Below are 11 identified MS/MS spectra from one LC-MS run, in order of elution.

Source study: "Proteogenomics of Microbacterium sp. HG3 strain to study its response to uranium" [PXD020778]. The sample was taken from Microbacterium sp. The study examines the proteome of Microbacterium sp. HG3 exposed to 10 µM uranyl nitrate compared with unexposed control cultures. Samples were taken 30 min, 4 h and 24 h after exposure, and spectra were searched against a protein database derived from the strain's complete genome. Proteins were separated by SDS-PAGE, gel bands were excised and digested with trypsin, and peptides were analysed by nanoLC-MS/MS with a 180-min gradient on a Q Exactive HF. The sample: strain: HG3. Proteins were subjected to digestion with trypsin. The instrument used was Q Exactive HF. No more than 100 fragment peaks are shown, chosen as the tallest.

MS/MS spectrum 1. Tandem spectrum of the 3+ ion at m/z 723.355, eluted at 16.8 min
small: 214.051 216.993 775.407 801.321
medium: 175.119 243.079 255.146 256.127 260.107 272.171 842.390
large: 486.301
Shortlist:
- VC[+57.0215]SQGGPDRPREEVDLTPR 0.90
Bonds covered: 5 of 18; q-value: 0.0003; Neutral mass: 2167.043 Da
Ion assignments: y1 at 175.119, y2 at 272.171, y4 at 486.301, b2 at 260.107, b8 at 801.321, y2-NH3 at 255.146

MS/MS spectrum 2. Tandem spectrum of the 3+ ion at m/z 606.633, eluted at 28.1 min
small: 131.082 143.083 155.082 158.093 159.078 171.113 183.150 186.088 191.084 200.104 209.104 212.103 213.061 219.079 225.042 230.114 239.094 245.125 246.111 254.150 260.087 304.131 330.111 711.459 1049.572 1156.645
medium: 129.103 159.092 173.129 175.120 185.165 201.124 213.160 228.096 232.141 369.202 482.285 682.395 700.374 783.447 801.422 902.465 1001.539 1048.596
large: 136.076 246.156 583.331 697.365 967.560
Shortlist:
- SGTQM[+15.9949]AASDGLTVTLHGR 0.90
Bonds covered: 8 of 17; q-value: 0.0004; Neutral mass: 1816.877 Da
Ion assignments: y1 at 175.120, y2 at 232.141, y3 at 369.202, y4 at 482.285, y5 at 583.331, y6 at 682.395, y7 at 783.447, b3 at 246.111, y1-NH3 at 158.093, b3-H2O at 228.096, int(AAS-H2O) at 212.103, int(AAS) at 230.114, int(SDG) at 260.087

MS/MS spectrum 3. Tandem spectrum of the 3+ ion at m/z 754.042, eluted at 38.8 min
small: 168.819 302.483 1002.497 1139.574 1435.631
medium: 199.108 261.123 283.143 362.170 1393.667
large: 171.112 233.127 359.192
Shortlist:
- TPYFGAEIEIHGHHLAQPDK 0.90
Bonds covered: 5 of 19; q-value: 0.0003; Neutral mass: 2259.104 Da
Ion assignments: y3 at 359.192, y9 at 1002.497, y10 at 1139.574, b2 at 199.108, b3 at 362.170, a2 at 171.112, int(PY-CO) at 233.127, int(PY) at 261.123

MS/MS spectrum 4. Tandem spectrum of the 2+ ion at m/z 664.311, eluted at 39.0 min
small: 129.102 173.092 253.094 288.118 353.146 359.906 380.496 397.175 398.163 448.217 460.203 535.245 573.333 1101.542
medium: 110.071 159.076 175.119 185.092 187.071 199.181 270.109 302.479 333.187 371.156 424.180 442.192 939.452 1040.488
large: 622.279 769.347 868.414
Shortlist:
- DATTAVFSSDTGR 0.99
Bonds covered: 10 of 12; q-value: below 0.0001; Neutral mass: 1326.607 Da
Ion assignments: y1 at 175.119, y3 at 333.187, y4 at 448.217, y5 at 535.245, y6 at 622.279, y7 at 769.347, y8 at 868.414, y9 at 939.452, b2 at 187.071, b3 at 288.118, b5 at 460.203, b3-H2O at 270.109, b4-H2O at 371.156, b5-H2O at 442.192, a2 at 159.076, int(AT) at 173.092

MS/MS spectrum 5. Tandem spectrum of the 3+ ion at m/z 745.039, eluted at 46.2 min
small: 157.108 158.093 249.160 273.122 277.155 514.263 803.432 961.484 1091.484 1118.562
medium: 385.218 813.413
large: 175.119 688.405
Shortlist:
- RLDELGESSRESADLLTADR 0.90
Bonds covered: 7 of 19; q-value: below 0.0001; Neutral mass: 2232.095 Da
Ion assignments: y1 at 175.119, y6 at 688.405, y7 at 803.432, y9 at 961.484, b3 at 385.218, b4 at 514.263, b7 at 813.413, y1-H2O at 157.108, y1-NH3 at 158.093, y2-NH3 at 273.122

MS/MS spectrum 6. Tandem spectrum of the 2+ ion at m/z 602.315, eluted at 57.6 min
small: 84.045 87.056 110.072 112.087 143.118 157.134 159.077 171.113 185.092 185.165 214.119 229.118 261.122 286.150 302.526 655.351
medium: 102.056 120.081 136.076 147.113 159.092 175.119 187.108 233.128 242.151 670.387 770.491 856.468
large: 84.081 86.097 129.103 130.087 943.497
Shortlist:
- YPSWVERVPA 0.90
Bonds covered: 4 of 9; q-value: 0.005; Neutral mass: 1202.615 Da
Ion assignments: y2 at 187.108, y6 at 670.387, y7 at 856.468, y8 at 943.497, b2 at 261.122, a2 at 233.128, imm. E-H2O at 84.045, imm. E at 102.056, imm. R-NH3 at 112.087, imm. Y at 136.076, imm. W at 159.092

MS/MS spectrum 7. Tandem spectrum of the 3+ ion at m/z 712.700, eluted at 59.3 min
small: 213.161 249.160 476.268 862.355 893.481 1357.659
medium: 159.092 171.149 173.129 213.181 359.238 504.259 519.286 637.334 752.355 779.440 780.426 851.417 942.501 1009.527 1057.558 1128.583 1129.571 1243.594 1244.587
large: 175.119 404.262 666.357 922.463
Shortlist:
- KSLWQHLDADYIFDKTR 0.99
Bonds covered: 9 of 16; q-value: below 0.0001; Neutral mass: 2135.078 Da
Ion assignments: y1 at 175.119, y3 at 404.262, y4 at 519.286, y5 at 666.357, y6 at 779.440, y7 at 942.501, y9 at 1128.583, y10 at 1243.594, b6 at 780.426, b11 at 1357.659, b15-NH3 2+ at 922.463, imm. W at 159.092, y10 isotope at 1244.587

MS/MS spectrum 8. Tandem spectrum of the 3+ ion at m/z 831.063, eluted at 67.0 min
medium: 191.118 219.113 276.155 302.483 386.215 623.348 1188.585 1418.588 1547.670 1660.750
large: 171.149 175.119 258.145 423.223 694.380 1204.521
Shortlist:
- FADAIRNADDDVDELHATVFEK 0.90
Bonds covered: 9 of 21; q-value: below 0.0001; Neutral mass: 2490.167 Da
Ion assignments: y2 at 276.155, y3 at 423.223, y5 at 623.348, y6 at 694.380, y10 at 1188.585, b2 at 219.113, b11 at 1204.521, b14 at 1547.670, b15 at 1660.750, y2-H2O at 258.145, a2 at 191.118

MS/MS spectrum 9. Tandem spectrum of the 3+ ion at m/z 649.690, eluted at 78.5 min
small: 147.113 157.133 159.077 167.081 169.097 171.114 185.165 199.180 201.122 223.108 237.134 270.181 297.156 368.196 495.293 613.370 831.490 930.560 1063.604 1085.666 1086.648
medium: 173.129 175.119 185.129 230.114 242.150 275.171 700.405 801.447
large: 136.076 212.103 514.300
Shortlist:
- ASALGLALAGASYTSVPAAGAK 0.90
Bonds covered: 8 of 21; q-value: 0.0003; Neutral mass: 1946.048 Da
Ion assignments: y1 at 147.113, y3 at 275.171, y6 at 514.300, y7 at 613.370, y8 at 700.405, y9 at 801.447, b2 at 159.077, b3 at 230.114, y2-NH3 at 201.122, b3-H2O at 212.103, b6-H2O at 495.293, int(AL-CO) at 157.133, int(PA) at 169.097, int(LG) at 171.114, int(AL) at 185.129, int(ALG) at 242.150, int(PAAG) at 297.156, int(PAAGA) at 368.196, imm. Y at 136.076

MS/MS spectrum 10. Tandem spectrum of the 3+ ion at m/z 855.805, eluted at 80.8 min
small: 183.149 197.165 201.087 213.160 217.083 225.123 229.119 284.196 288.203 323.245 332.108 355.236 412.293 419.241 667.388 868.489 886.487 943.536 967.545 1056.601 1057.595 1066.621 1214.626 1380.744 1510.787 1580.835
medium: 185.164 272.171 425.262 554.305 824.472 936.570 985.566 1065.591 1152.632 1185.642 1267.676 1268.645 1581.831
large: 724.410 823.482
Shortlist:
- KVLAASGGTTVAEIDSELVGIEHLR 0.99
Bonds covered: 15 of 24; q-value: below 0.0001; Neutral mass: 2564.393 Da
Ion assignments: y2 at 288.203, y3 at 425.262, y4 at 554.305, y5 at 667.388, y6 at 724.410, y7 at 823.482, y8 at 936.570, y9 at 1065.591, y10 at 1152.632, y11 at 1267.676, y12 at 1380.744, y14 at 1580.835, b4 at 412.293, b10 at 886.487, b11 at 985.566, b12 at 1056.601, b13 at 1185.642, b3-H2O at 323.245, b10-H2O at 868.489, b11-H2O at 967.545, int(VL-CO) at 185.164, int(AE) at 201.087, int(VL) at 213.160, int(SE) at 217.083, int(ID) at 229.119, int(VLA) at 284.196, int(DSE) at 332.108, int(VLAA) at 355.236, b12 isotope at 1057.595, y14 isotope at 1581.831

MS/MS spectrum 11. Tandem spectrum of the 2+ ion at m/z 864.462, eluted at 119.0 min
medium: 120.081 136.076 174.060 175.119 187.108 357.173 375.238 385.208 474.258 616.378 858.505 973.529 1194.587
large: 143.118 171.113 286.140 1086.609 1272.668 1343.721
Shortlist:
- AVDVAGELDEILQLSR 0.99
Bonds covered: 10 of 15; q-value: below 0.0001; Neutral mass: 1726.909 Da
Ion assignments: y1 at 175.119, y3 at 375.238, y5 at 616.378, y7 at 858.505, y8 at 973.529, y9 at 1086.609, y11 at 1272.668, y12 at 1343.721, b2 at 171.113, b3 at 286.140, b4 at 385.208, a2 at 143.118